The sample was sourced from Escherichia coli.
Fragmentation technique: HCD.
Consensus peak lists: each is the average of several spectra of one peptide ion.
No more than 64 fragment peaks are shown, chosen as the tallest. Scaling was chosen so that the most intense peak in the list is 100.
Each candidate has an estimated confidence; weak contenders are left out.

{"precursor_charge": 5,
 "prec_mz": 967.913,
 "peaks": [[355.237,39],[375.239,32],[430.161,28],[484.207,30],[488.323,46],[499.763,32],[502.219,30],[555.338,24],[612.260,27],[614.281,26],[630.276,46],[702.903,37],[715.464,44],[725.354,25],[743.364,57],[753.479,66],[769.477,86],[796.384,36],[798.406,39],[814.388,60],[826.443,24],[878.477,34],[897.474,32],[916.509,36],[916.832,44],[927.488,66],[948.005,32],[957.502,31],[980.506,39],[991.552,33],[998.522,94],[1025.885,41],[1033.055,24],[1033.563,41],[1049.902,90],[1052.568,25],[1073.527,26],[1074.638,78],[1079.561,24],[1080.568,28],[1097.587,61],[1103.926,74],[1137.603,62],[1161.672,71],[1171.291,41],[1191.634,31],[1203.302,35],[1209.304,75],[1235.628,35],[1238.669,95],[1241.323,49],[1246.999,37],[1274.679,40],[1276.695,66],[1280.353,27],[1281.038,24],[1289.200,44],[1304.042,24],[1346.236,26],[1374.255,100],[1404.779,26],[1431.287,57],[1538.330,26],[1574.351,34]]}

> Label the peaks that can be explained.
y3 375.239; y4 488.323; y6 715.464; y9 1074.638; y10 1161.672; y11 1276.695; y12 1404.779; y12++ 702.903; y16++ 948.005; y18++ 1033.055; y22++ 1238.669; y23++ 1289.200; y25++ 1374.255; y25+++ 916.509; y28++ 1538.330; y28+++ 1025.885; y30+++ 1103.926; y31+++ 1137.603; y32+++ 1171.291; y33+++ 1209.304; y34+++ 1246.999; b5 502.219; b6 630.276; b7 743.364; b8 814.388; b9 927.488; b10 998.522; b11 1097.587; b5-H2O 484.207; b6-H2O 612.260; b7-H2O 725.354; b8-H2O 796.384; b10-H2O 980.506; b11-NH3 1080.568; int. ALAV 355.237; int. DDAQ 430.161; y25+++ isotope 916.832; y18++ isotope 1033.563

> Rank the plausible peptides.
SLDDAQIALAVINTTYASQIGLTPAKDGIFVEDKDSPYVNLIVTR (0.99)

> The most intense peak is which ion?
The peak at m/z 1374.255 belongs to y25++, i.e. the last 25 residues (GLTPAKDGIFVEDKDSPYVNLIVTR), charge 2+.